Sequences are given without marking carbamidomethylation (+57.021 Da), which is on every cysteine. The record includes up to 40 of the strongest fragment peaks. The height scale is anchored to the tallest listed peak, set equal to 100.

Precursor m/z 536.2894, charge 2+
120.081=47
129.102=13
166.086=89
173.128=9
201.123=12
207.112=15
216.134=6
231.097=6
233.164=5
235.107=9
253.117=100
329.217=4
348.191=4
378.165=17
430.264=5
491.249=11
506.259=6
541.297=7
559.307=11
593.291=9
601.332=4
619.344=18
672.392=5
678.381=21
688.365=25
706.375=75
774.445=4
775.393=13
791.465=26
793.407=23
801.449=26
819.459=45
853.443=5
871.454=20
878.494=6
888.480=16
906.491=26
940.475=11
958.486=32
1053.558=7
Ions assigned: 120.081 = immonium F; 166.086 = y1; 173.128 = a2; 201.123 = b2; 216.134 = int(SK); 231.097 = int(TE); 235.107 = y2-H2O; 253.117 = y2; 329.217 = b3; 348.191 = y3-H2O; 378.165 = int(TEF); 430.264 = b4; 491.249 = int(TEFL); 506.259 = int(KTEF); 541.297 = b5-H2O; 559.307 = b5; 678.381 = a6; 688.365 = b6-H2O; 706.375 = b6; 791.465 = a7; 801.449 = b7-H2O; 819.459 = b7; 853.443 = y7-H2O; 871.454 = y7; 878.494 = a8; 888.480 = b8-H2O; 906.491 = b8; 940.475 = y8-H2O; 958.486 = y8
Sequences that fit:
#1 LSKTEFLSF (99%)
Mods: none
Elemental formula: C51H78N10O15
Monoisotopic mass: 1070.5648 Da
Precursor mass error: -0.5 ppm
Matched intensity: 85%
Bond coverage: 8 of 8
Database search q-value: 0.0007
Observed mass: 1070.564 Da

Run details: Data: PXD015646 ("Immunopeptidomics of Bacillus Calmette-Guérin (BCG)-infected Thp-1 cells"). Conditions of this sample: organism: Homo sapiens infected with Mycobacterium bovis BCG; strain: THP-1; material: macrophage-like cells (PMA-differentiated); treatment: infection with BCG-GFP; extract: HLA class I-bound peptides (W6/32 immunoprecipitation); fraction: pooled even HPLC fractions. No protease was used to prepare these peptides. Data acquired on Orbitrap Fusion Lumos.